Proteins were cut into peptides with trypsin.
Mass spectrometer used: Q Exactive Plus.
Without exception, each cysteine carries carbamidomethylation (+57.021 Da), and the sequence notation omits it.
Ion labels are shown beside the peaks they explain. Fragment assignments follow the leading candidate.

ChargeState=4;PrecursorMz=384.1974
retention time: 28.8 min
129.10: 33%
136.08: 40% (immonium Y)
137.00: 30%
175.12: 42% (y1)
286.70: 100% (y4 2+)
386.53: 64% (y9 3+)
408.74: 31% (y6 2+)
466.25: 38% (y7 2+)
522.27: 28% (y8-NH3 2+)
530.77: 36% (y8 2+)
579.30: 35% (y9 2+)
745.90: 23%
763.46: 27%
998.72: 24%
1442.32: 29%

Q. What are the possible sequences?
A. NYVPEDEDLKRR
Conf.: 99%